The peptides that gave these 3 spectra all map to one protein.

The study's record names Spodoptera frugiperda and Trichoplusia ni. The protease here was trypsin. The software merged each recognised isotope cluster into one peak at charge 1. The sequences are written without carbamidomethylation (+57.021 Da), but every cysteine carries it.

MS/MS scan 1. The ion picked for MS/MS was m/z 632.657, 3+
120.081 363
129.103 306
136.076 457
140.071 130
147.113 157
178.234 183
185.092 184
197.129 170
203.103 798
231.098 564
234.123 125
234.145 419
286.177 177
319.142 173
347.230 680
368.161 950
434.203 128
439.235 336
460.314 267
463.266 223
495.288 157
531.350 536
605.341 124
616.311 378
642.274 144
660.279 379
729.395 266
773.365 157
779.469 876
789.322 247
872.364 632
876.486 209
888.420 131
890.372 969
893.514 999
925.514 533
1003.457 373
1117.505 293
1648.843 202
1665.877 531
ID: TEGEKDETLNFTAILSK
Confidence: high
Lower-ranked matches: nothing close
Assigned peaks: 120.081: F immonium, 129.103: y1-H2O, 147.113: y1, 203.103: a2, 231.098: b2, 234.145: y2, 286.177: int(TAI), 347.230: y3, 434.203: int(NFTA), 460.314: y4, 495.288: y9-NH3++, 531.350: y5, 642.274: b6-H2O, 660.279: b6, 779.469: y7, 789.322: b7, 872.364: b8-H2O, 876.486: y8-NH3, 890.372: b8, 893.514: y8, 1003.457: b9, 1117.505: b10, 1648.843: y15-NH3, 1665.877: y15

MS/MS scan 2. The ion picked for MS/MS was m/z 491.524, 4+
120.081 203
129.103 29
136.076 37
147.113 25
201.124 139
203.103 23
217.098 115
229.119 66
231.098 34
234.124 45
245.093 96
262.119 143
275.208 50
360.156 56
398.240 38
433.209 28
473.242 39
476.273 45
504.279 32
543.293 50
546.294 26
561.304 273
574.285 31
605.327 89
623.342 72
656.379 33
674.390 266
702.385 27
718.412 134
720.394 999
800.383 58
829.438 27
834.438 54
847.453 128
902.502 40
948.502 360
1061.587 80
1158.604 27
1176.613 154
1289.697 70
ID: KPATYLLDITELTNDKK
Confidence: high
Lower-ranked matches: nothing close
Assigned peaks: 129.103: y1-H2O, 136.076: Y immonium, 147.113: y1, 201.124: int(LD-CO), 203.103: int(TE-CO), 229.119: int(LD), 231.098: int(TE), 275.208: y2, 398.240: b4, 433.209: int(PATY), 504.279: y4, 543.293: b5-H2O, 546.294: int(PATYL), 561.304: b5, 605.327: y5, 623.342: b11++, 656.379: b6-H2O, 674.390: b6, 718.412: y6, 829.438: y7-H2O, 847.453: y7, 902.502: b8, 948.502: y8, 1061.587: y9, 1158.604: y10-H2O, 1176.613: y10, 1289.697: y11

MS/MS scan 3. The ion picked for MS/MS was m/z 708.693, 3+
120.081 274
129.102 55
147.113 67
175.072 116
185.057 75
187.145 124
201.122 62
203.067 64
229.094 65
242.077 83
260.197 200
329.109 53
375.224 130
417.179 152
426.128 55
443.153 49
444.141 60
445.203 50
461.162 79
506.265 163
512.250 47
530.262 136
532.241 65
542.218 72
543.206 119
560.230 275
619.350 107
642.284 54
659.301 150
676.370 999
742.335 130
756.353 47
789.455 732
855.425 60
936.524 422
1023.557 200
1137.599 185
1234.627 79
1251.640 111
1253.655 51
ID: DSGSNVVTINNSFIGLMDLK
Confidence: high
Lower-ranked matches: nothing close
Assigned peaks: 120.081: F immonium, 129.102: y1-H2O, 147.113: y1, 175.072: a2, 185.057: b2-H2O, 201.122: int(VT), 203.067: b2, 229.094: int(NN), 242.077: b3-H2O, 260.197: y2, 329.109: b4-H2O, 375.224: y3, 417.179: int(GLMD), 443.153: b5-H2O, 444.141: b5-NH3, 461.162: b5, 506.265: y4, 532.241: a6, 542.218: b6-H2O, 543.206: b6-NH3, 560.230: b6, 619.350: y5, 659.301: b7, 676.370: y6, 742.335: b8-H2O, 789.455: y7, 855.425: b9-H2O, 936.524: y8, 1023.557: y9, 1137.599: y10, 1251.640: y11

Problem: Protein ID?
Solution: Sortilin-related receptor (LOC113495973, A0A7E5VR08, Trichoplusia ni).